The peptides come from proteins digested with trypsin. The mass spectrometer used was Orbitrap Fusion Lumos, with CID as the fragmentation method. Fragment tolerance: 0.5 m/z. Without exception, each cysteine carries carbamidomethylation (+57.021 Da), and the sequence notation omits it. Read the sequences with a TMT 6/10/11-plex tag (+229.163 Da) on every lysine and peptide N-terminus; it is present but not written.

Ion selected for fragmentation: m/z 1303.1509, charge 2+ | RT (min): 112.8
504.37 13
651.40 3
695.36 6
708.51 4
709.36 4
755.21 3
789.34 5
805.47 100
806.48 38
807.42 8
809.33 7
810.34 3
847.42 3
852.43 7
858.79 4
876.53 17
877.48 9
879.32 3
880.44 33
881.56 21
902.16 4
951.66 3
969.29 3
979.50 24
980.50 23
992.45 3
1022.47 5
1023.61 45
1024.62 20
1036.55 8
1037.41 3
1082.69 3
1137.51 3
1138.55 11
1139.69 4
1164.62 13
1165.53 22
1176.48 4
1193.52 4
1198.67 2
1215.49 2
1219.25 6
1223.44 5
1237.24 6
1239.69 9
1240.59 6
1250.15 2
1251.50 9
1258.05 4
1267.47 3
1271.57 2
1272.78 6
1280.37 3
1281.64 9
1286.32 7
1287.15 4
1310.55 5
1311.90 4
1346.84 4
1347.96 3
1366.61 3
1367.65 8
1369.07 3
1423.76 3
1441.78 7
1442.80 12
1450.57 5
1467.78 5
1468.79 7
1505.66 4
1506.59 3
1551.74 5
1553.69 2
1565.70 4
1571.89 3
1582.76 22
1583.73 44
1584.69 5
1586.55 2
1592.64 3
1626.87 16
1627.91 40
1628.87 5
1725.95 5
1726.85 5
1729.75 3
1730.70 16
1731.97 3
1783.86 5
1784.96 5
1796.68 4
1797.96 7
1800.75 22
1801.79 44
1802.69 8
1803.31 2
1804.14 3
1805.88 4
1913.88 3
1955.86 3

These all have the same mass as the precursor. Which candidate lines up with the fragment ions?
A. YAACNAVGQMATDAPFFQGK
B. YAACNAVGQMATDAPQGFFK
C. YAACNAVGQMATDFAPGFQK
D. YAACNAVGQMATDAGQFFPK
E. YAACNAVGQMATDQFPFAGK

Choice C, YAACNAVGQMATDFAPGFQK. The matched b and y ions number 18 for A, 17 for B, 24 for C, 17 for D and 19 for E.

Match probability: 0.99
Marked peaks: 504.37 is y_2+, 651.40 is y_3+, 695.36 is b_4+, 708.51 is y_4+, 805.47 is y_5+, 806.48 is y_5+ isotope, 809.33 is b_5+, 810.34 is b_5+ isotope, 852.43 is a_6+, 876.53 is y_6+, 877.48 is y_6+ isotope, 880.44 is b_6+, 881.56 is b_6+ isotope, 979.50 is b_7+, 1023.61 is y_7+, 1024.62 is y_7+ isotope, 1036.55 is b_8+, 1037.41 is b_8+ isotope, 1138.55 is y_8+, 1139.69 is y_8+ isotope, 1164.62 is b_9+, 1239.69 is y_9+, 1240.59 is y_9+ isotope, 1366.61 is b_11+, 1423.76 is y_11-H2O+, 1441.78 is y_11+, 1467.78 is b_12+, 1551.74 is y_12-H2O+, 1565.70 is b_13-NH3+, 1582.76 is b_13+, 1626.87 is y_13+, 1725.95 is y_14+, 1726.85 is y_14+ isotope, 1729.75 is b_14+, 1783.86 is b_15-NH3+, 1784.96 is b_15-NH3+ isotope, 1800.75 is b_15+